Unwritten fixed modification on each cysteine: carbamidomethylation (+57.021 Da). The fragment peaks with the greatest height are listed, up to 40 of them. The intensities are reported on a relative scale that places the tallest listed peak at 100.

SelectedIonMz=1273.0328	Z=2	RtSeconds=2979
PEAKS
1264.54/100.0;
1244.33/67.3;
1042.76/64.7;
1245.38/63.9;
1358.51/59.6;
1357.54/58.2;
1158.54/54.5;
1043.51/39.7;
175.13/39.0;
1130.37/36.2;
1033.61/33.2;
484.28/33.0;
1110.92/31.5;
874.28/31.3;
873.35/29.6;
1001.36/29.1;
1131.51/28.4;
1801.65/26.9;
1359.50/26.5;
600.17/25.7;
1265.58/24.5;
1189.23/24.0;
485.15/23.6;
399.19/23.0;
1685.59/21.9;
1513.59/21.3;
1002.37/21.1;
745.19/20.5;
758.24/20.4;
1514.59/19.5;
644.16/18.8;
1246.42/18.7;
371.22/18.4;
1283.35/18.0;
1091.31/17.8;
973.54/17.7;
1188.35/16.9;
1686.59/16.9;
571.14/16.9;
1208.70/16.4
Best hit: DACDPDADGDGVLNEQDNCPLVR (0.99)
Error: +0.7 ppm; From protein: Cartilage oligomeric matrix protein (COMP, A0A8D2BJ94); Observed mass: 2544.051 Da; Cleavage: one end was not made by the enzyme; Residues whose order the peaks leave open: D1-D4, P5-A7, G9-D10, G11-V12, P20-V22
Matched peaks:
y1	175.13
y4	484.28
y5	644.16
b7	745.19
y6	758.24
y7	873.35
y8	1001.36
y8+i	1002.37
y19-H2O^2	1033.61
y19^2	1042.76
y9	1130.37
y9+i	1131.51
b12	1188.35
y10	1244.33
y10+i	1245.38
b13-H2O	1283.35
y11	1357.54
y11+i	1358.51
y13	1513.59
y13+i	1514.59
y15	1685.59
y15+i	1686.59

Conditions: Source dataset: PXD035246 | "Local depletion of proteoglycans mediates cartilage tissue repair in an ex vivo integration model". Taxonomy: Sus scrofa domesticus. The sample: material: articular cartilage explant; medium: SILAC DMEM with 10% dialyzed FBS, heavy arginine and lysine. The sample was digested using trypsin. Acquisition details: instrument Orbitrap Fusion Lumos, fragmentation HCD. Expect fragment mass errors of up to 0.5 m/z.